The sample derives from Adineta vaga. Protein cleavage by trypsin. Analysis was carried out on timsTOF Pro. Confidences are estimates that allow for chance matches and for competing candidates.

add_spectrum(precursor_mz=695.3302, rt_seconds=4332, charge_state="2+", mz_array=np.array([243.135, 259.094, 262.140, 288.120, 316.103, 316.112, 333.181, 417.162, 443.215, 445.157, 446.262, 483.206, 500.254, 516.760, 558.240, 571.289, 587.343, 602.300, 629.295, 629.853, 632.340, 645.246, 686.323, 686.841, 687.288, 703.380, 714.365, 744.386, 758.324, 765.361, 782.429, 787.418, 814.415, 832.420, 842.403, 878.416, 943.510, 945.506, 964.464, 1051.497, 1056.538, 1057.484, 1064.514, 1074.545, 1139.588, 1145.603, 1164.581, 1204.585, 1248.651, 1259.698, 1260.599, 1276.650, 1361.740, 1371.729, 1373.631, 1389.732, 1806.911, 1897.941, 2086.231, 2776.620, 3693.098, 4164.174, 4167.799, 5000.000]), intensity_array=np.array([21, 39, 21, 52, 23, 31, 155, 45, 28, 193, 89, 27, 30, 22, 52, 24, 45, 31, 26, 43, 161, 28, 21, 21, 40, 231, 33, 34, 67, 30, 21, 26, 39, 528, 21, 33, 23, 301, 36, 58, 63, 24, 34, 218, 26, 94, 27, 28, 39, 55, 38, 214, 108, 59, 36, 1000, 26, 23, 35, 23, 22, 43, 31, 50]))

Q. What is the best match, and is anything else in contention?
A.
1. DAEEIEAWIADK | 0.99

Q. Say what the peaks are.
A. y7 at 832.42, y8 at 945.51, y6 at 703.38, y9 at 1074.55, b4 at 445.16, y5 at 632.34, y3 at 333.18, y4 at 446.26, b7 at 758.32, y9-18 at 1056.54, b5 at 558.24, a3 at 288.12, a4 at 417.16, b6 at 687.29, y7-18 at 814.42, EE internal at 259.09, y10^2+ at 602.30, b3 at 316.11, IEAW internal at 500.25, AEEI internal at 443.22, b9 at 1057.48, EI internal at 243.14, y2 at 262.14, precursor-18^2+ at 686.32

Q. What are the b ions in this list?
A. b3, b4, b5, b6, b7 and b9.

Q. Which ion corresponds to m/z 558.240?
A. The annotation at m/z 558.240 is b5, which stands for the first 5 residues (DAEEI), charge 1+.

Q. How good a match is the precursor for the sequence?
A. By calculation the m/z is 695.3303, which means an error of -0.1 ppm.

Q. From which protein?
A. Spectrin alpha chain (EDS130_LOCUS7387, A0A813WB21, Adineta ricciae), residues 1410 to 1421; it is shared, with other genes numbering 8.